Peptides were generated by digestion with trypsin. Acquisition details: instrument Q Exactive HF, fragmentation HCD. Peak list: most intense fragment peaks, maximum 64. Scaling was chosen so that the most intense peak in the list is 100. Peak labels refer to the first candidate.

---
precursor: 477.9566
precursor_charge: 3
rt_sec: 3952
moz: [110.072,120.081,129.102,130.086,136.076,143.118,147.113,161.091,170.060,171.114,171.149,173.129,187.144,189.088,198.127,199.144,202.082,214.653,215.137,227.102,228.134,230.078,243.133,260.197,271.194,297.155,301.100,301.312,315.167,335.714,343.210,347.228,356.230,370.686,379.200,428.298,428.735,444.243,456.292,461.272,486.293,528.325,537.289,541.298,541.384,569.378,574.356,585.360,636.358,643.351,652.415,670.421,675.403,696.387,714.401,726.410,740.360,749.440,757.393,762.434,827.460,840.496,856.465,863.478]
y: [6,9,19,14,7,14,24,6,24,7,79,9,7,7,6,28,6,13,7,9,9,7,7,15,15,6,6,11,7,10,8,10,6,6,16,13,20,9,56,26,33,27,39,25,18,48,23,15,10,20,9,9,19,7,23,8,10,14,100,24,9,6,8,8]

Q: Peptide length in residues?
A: The peptide is 13 residues long.

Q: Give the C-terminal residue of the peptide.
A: Residue: lysine (K).

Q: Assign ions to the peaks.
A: 147.11 [y1 +K]; 260.20 [y2 +I]; 347.23 [y3 +S]; 461.27 [y4 +N]; 574.36 [y5 +I]; 675.40 [y6 +T]; 762.43 [y7 +S]; 863.48 [y8 +T]; 343.21 [b3 +VRS]; 456.29 [b4 +L]; 569.38 [b5 +L]; 670.42 [b6 +T]; 335.71 [b6^2]; 486.29 [b9^2 +STI]; 129.10 [y1-H2O]; 130.09 [y1-NH3]; 444.24 [y4-NH3]; 120.08 [b2-NH3^2]; 652.42 [b6-H2O]; 840.50 [b8-H2O]; 428.30 [a4]; 541.38 [a5]; 297.16 [INS-H2O internal]; 315.17 [INS internal]

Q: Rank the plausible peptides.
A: VRSLLTSTINSIK
Est. probability: 99%
Alternative assignments: n/a

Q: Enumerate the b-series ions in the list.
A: b3, b4, b5, b6 and b9.

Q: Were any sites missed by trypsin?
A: 1 left uncut: after R2.

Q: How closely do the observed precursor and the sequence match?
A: Against the calculated m/z of 477.9558, the error is +1.6 ppm.